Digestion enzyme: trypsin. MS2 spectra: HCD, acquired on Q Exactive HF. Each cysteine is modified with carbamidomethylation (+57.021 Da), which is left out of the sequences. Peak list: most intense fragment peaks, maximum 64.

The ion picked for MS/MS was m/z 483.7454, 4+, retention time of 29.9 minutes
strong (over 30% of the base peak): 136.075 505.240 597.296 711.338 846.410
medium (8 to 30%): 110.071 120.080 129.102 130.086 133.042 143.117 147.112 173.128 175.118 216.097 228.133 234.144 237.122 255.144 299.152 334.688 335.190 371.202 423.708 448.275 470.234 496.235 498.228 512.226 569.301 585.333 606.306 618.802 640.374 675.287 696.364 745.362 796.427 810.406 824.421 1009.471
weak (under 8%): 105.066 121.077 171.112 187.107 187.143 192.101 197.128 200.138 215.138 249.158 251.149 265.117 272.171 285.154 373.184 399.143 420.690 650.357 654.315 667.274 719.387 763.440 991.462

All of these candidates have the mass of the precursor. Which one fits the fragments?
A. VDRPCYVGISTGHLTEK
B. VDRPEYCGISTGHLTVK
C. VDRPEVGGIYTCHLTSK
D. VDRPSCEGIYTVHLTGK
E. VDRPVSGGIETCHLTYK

It's C: VDRPEVGGIYTCHLTSK.

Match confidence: 99%
Explained peaks: 110.071 Imm-H | 129.102 y1-H2O | 130.086 y1-NH3 | 133.042 Imm-C(cam) | 136.075 Imm-Y | 143.117 int(GI-CO) | 147.112 y1 | 171.112 int(GI) | 187.107 a2 | 187.143 int(LT-CO) | 197.128 int(LT-H2O) | 215.138 int(LT) | 228.133 int(GGI) | 234.144 y2 | 237.122 int(YT-CO) | 251.149 int(HL) | 265.117 int(YT) | 299.152 b5++ | 335.190 y3 | 371.202 b3 | 373.184 y6++ | 399.143 int(TCH) | 423.708 y7++ | 448.275 y4 | 496.235 y8-H2O++ | 498.228 int(DRPE) | 505.240 y8++ | 512.226 int(TCHL) | 569.301 a5 | 585.333 y5 | 597.296 b5 | 618.802 y11++ | 696.364 b6 | 745.362 y6 | 810.406 b8 | 846.410 y7 | 991.462 y8-H2O | 1009.471 y8